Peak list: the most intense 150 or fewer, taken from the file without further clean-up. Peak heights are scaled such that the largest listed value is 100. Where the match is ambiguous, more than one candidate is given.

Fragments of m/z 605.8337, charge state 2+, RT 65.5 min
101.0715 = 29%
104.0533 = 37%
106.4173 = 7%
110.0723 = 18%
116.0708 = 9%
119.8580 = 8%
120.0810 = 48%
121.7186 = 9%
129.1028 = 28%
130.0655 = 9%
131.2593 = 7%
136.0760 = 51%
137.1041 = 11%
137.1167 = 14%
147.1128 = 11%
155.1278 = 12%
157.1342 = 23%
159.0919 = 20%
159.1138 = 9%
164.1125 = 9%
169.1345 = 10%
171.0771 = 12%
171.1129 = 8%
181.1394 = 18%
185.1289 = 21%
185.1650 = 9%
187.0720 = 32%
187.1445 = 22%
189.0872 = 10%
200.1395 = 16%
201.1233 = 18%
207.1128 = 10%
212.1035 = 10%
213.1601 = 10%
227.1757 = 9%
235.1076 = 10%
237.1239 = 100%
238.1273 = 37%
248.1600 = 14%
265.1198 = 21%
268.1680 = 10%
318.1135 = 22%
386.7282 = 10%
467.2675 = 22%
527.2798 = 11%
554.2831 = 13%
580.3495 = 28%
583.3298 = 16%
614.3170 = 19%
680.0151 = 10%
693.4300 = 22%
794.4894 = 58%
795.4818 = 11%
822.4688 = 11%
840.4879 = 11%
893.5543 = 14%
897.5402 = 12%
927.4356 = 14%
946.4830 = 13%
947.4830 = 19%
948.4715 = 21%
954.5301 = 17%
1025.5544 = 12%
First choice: GEMVTILAQSR[+6.0201]
Confidence: 0.99
Molecular formula: C44[13C]6H89N15O17S
Calculated monoisotopic mass: 1209.6483 Da
Precursor error: +3.8 ppm
Bonds covered: 8 of 10
Species: Homo sapiens
Identified fragments:
181.1394	y1
268.1680	y2
467.2675	y4
580.3495	y5
693.4300	y6
794.4894	y7
893.5543	y8
187.0720	b2
318.1135	b3
164.1125	y1-NH3
101.0715	immonium Q
104.0533	immonium M

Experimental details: Sample origin: Homo sapiens. Gastric cancer cell lysates mixed with a heavy SILAC-labelled reference proteome, digested, peptides fractionated, and fractions analysed by LC-MS/MS on a Q Exactive. Recorded for this sample: strain: SNU-1; material: cells; health: stomach cancer; fraction: fraction 7. The proteins had been digested by trypsin. Instrument and fragmentation method: Q Exactive, HCD.